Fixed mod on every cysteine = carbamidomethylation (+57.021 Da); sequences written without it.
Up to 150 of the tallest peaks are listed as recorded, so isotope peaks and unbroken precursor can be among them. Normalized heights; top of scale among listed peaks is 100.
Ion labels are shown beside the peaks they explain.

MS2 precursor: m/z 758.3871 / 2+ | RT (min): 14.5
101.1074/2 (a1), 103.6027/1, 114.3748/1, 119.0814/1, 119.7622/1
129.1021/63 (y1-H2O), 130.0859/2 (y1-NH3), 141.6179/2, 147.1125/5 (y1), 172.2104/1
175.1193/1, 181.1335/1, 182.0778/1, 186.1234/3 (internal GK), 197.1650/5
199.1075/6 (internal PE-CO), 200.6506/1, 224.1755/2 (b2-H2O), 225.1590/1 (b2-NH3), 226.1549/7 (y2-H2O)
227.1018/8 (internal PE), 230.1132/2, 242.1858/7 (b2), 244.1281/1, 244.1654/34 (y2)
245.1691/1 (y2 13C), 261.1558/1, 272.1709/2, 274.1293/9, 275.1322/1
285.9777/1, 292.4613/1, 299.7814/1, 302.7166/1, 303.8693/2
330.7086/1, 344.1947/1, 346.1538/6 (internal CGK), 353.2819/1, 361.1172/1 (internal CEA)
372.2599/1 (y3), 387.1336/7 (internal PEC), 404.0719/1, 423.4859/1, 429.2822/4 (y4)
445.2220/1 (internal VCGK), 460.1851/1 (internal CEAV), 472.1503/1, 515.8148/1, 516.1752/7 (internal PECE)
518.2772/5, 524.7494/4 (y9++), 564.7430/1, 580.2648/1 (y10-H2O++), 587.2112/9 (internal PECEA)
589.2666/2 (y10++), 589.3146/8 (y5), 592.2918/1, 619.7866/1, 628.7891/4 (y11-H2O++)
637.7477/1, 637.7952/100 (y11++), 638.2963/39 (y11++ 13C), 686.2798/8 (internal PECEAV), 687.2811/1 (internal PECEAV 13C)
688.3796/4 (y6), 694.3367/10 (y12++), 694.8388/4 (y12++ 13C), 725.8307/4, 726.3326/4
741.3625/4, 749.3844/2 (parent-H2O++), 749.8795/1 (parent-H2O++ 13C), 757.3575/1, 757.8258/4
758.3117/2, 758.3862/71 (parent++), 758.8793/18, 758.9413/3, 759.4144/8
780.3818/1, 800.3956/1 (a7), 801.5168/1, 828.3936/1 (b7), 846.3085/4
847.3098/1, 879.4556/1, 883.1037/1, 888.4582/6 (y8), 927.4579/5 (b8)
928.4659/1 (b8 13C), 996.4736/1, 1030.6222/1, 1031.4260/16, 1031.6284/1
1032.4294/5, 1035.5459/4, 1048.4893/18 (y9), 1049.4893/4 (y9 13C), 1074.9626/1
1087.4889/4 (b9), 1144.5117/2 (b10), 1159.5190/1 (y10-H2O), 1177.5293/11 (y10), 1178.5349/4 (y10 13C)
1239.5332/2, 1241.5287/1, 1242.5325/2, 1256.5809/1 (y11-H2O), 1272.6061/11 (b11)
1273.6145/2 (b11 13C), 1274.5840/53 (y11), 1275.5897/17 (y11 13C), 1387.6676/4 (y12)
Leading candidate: KLPECEAVCGKPK (confidence 99%)
Mass error: +0.7 ppm | Observed mass: 1514.760 Da | Specificity: one end was not made by the enzyme

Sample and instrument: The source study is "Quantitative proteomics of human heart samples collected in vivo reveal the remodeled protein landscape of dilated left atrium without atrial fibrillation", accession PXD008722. Sample origin: Homo sapiens. Recorded for this sample: material: right atrium biopsy; clinical group: mitral valve regurgitation; fraction: 1. Peptides were generated by digestion with trypsin. Acquisition: HCD on Q Exactive.